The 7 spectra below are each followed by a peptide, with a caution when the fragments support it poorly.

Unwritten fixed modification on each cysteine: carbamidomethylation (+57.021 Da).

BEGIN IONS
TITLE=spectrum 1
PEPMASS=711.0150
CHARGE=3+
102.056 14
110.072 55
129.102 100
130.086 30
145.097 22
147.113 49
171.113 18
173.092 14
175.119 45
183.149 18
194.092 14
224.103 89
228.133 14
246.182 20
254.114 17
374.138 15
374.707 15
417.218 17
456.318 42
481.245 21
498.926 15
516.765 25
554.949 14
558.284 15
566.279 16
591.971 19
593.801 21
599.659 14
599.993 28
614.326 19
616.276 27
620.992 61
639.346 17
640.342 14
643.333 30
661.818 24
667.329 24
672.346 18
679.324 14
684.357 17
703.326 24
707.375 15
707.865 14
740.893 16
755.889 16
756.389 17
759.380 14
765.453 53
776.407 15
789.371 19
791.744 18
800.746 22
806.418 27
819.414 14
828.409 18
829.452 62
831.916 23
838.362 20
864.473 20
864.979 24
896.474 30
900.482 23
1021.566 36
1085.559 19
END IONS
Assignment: not identified

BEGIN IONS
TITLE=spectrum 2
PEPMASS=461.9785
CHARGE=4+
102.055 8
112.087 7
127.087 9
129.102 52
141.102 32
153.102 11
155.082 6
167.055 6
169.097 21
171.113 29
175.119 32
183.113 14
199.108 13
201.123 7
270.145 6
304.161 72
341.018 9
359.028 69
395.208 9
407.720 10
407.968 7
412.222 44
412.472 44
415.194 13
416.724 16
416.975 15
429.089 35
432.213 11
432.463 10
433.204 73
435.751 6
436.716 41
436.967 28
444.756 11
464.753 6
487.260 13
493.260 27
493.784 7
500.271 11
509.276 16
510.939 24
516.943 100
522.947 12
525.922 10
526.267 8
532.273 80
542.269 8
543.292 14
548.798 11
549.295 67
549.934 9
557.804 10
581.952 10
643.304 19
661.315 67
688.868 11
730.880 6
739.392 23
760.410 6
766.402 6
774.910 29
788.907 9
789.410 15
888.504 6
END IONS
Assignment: TPATKRS(+79.97)FSKEVEER
Probability correct: 0.45
Competing matches: TPATKRSFS(+79.97)KEVEER (prob. 0.35); TPAT(+79.97)KRSFSKEVEER (prob. 0.15)
Localization is not certain.
Peak assignments (top candidate): 175.119 -> y1, 304.161 -> y2, 433.204 -> y3, 532.273 -> y4, 661.315 -> y5, 789.410 -> y6, 395.208 -> y6^2, 525.922 -> y12^3, 581.952 -> y14^3, 436.716 -> y14^4, 199.108 -> b2, 270.145 -> b3, 415.194 -> y3-H2O, 643.304 -> y5-H2O, 688.868 -> y11-H3PO4^2, 739.392 -> y12-H3PO4^2, 774.910 -> y13-H3PO4^2, 171.113 -> a2, 102.055 -> E immonium, 112.087 -> R-NH3 immonium, 436.967 -> y14^4 iso1

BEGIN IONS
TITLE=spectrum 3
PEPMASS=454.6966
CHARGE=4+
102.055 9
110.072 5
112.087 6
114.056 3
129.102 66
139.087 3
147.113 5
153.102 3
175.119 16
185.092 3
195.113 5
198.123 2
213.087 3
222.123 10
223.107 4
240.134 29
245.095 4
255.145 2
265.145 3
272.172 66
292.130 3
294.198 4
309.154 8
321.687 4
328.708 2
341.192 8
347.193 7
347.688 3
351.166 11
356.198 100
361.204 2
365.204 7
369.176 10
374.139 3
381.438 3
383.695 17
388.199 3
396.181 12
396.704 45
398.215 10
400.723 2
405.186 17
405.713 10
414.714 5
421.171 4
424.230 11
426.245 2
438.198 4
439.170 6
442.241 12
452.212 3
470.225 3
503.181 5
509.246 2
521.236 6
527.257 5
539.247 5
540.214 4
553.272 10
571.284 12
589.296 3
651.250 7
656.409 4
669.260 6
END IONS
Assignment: unidentified

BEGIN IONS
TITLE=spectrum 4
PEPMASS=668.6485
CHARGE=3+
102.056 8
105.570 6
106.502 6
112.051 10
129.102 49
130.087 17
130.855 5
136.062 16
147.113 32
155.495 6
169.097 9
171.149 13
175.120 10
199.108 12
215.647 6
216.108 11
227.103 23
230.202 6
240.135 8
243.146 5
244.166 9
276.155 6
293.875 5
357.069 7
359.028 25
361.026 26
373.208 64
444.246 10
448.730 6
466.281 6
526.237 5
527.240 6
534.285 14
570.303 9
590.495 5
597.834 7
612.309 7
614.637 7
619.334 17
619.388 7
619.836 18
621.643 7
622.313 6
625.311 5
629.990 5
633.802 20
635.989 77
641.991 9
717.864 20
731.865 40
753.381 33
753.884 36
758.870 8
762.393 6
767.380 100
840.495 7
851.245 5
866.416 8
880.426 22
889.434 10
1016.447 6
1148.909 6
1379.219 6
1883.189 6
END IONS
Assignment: no peptide assigned

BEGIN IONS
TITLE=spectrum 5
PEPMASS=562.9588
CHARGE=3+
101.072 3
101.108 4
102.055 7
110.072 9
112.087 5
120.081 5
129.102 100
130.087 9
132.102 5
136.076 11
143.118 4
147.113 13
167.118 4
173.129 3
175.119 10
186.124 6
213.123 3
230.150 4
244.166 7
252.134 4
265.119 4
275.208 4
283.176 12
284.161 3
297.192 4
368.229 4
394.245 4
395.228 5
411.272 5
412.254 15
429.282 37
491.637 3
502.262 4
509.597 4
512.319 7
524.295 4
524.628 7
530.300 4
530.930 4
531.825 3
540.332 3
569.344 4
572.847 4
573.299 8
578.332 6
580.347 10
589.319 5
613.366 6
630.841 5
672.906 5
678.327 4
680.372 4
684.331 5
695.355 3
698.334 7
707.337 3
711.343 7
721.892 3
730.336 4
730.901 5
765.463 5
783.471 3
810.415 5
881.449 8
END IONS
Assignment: KTVT(+79.97)PAKAVTT(+79.97)PGKK
Probability correct: 0.95
Peak assignments: 147.113 -> y1, 275.208 -> y2, 429.282 -> y4, 711.343 -> y6, 810.415 -> y7, 881.449 -> y8, 589.319 -> y11^2, 230.150 -> b2, 678.327 -> b6, 129.102 -> y1-H2O, 130.087 -> y1-NH3, 411.272 -> y4-H2O, 512.319 -> y5-H3PO4, 613.366 -> y6-H3PO4, 783.471 -> y8-H3PO4, 540.332 -> y11-H3PO4^2, 630.841 -> y12-H3PO4^2, 680.372 -> y13-H3PO4^2, 730.901 -> y14-H3PO4^2, 213.123 -> b2-NH3, 412.254 -> b4-H3PO4, 580.347 -> b6-H3PO4, 721.892 -> b14-H3PO4^2, 101.108 -> a1, 530.300 -> p-H3PO4^3, 283.176 -> int PGK, 297.192 -> int PAK, 368.229 -> int PAKA

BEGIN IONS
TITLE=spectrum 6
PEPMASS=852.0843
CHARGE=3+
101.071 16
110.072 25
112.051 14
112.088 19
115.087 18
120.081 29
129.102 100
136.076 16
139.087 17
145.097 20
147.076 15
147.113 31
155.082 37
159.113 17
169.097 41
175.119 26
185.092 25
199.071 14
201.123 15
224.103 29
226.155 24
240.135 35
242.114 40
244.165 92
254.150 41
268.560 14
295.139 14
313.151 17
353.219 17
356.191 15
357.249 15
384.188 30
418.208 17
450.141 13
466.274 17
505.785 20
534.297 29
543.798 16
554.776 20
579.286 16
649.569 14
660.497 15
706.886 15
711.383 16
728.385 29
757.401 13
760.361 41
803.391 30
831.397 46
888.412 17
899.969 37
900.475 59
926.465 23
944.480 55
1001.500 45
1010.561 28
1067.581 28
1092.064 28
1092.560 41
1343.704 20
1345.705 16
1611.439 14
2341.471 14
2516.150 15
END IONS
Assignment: unidentified

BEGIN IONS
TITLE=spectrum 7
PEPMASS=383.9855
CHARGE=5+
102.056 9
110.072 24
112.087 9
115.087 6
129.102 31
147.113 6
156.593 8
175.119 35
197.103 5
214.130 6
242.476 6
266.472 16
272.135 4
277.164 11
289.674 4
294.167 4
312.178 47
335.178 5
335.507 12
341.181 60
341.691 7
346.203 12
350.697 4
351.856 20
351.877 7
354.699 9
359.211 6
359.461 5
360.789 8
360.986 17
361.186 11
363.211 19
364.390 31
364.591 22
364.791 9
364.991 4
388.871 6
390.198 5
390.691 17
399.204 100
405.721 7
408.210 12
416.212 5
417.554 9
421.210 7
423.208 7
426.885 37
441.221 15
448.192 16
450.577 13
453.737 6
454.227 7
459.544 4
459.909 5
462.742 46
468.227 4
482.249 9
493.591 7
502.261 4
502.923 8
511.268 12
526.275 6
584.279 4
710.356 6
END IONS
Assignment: unidentified

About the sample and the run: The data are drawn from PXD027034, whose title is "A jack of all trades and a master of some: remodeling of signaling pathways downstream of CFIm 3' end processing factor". The sample under study is from Homo sapiens. Measurements were performed with Q Exactive HF as the instrument.